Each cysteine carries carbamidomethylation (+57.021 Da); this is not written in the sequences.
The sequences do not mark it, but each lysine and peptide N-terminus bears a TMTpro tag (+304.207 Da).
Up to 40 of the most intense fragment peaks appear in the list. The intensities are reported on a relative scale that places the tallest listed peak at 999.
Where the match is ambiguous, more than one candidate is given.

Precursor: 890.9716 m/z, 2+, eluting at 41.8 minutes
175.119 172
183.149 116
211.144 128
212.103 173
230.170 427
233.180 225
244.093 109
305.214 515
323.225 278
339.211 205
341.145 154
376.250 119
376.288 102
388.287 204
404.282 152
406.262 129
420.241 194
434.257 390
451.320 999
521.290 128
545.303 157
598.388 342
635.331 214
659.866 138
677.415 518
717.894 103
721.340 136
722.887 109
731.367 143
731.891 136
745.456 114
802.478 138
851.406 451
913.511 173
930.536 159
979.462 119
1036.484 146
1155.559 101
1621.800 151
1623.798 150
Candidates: {"ESNTDQGFFK": "almost certain"}
Calculated monoisotopic mass: 1779.9289 Da
Precursor mass error: -0.1 ppm
Intensity explained: 48%
Bonds covered: 8 of 9
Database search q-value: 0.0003
From protein: Chromobox 8 (Cbx8, A6HL67)
Organism: Rattus norvegicus
Marked peaks:
y_1 451.320
tag ion 305.214
b_5 851.406
b_1 434.257
y_2 598.388
b_3 635.331
y_5-NH3 913.511
y_5 930.536
b_7 1036.484
y_4 802.478
a_1 406.262
b_2 521.290
b_6 979.462
y_3 745.456
int. DQ 244.093

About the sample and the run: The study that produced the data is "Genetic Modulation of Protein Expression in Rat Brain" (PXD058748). Source organism: Rattus norvegicus. Protease used: trypsin. Mass spectrometer: Orbitrap Fusion. Fragmentation method: HCD.